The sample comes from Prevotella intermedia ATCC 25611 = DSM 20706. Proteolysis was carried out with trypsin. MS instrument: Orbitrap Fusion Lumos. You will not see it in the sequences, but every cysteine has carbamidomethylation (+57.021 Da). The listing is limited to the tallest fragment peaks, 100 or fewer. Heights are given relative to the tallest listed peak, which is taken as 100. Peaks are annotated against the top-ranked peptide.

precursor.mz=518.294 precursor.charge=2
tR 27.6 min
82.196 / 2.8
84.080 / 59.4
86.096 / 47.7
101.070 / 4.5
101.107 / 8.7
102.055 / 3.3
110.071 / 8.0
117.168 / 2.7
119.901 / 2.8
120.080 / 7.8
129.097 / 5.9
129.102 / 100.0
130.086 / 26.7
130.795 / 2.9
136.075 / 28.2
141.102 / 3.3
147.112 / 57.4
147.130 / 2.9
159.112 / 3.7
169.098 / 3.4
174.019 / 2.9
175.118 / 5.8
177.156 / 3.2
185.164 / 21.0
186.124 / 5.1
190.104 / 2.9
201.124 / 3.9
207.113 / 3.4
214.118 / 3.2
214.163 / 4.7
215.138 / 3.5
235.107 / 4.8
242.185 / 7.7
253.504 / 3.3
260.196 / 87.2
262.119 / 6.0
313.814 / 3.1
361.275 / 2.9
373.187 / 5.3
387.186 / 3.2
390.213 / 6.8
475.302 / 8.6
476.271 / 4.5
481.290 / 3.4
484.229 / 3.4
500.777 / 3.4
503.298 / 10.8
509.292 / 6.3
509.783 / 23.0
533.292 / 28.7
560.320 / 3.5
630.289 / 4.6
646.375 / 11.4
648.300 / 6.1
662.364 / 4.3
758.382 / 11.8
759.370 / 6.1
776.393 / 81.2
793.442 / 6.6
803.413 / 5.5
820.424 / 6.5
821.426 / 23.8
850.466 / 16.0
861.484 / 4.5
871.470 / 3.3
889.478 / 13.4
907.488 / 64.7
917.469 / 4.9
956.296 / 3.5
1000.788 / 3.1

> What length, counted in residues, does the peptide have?
10 residues long.

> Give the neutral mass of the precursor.
1034.573 Da, the result of (m/z minus 1.00728) times 2.

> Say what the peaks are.
147.112 y1+ +K; 260.196 y2+ +L; 476.271 y4+ +TD; 533.292 y5+ +G; 646.375 y6+ +I; 793.442 y7+ +F; 850.466 y8+ +G; 907.488 y9+ +G; 186.124 b2+ +KG; 390.213 b4+ +GF; 503.298 b5+ +I; 560.320 b6+ +G; 776.393 b8+ +TD; 889.478 b9+ +L; 129.102 y1-H2O+; 130.086 y1-NH3+; 242.185 y2-H2O+; 169.098 b2-NH3+; 373.187 b4-NH3+; 758.382 b8-H2O+; 759.370 b8-NH3+; 871.470 b9-H2O+; 101.107 a1+; 475.302 a5+; 861.484 a9+; 509.292 precursor-H2O++; 509.783 precursor-NH3++; 262.119 int(GGF); 387.186 int(IGTD); 84.080 Imm-K-NH3; 86.096 Imm-L/I; 120.080 Imm-F

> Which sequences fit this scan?
KGGFIGTDLK
Assignment confidence: 0.99

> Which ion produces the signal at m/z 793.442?
mz=793.442; ion=y7+; description=the last 7 residues (FIGTDLK), charge 1+